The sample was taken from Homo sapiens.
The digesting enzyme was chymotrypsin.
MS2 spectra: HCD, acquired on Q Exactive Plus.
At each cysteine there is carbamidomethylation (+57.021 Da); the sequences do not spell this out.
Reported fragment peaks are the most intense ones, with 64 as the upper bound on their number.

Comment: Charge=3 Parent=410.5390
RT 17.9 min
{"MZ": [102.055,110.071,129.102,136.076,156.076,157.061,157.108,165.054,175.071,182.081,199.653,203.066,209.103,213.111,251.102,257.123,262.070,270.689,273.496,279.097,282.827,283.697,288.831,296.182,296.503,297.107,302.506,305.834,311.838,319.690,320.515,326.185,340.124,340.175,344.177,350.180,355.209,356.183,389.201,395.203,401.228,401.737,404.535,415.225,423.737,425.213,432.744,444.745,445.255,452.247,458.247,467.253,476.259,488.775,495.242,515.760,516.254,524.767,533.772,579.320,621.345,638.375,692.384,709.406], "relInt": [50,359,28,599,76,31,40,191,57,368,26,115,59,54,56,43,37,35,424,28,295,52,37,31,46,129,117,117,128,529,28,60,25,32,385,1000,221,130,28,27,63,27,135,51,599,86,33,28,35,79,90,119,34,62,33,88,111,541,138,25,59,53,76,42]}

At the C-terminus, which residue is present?
Y = tyrosine.

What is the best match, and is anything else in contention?
1. RRLPDAHSDY: 99%

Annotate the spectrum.
imm. H = 110.071, imm. Y = 136.076, b2^2 = 157.108, internal SD-28 = 175.071, y1 = 182.081, internal SD = 203.066, internal AH = 209.103, y2-18 = 279.097, b2-17 = 296.182, y2 = 297.107, b5^2 = 319.690, internal HSD = 340.124, b6^2 = 355.209, prec-18^3 = 404.535, b7-17^2 = 415.225, b7^2 = 423.737, b8-18^2 = 458.247, b8^2 = 467.253, b9-18^2 = 515.760, b9-17^2 = 516.254, b9^2 = 524.767, b5-17 = 621.345, b5 = 638.375, b6-17 = 692.384, b6 = 709.406

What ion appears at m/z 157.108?
The peak at m/z 157.108 comes from b2^2, that is, the first 2 residues (RR), charge 2+.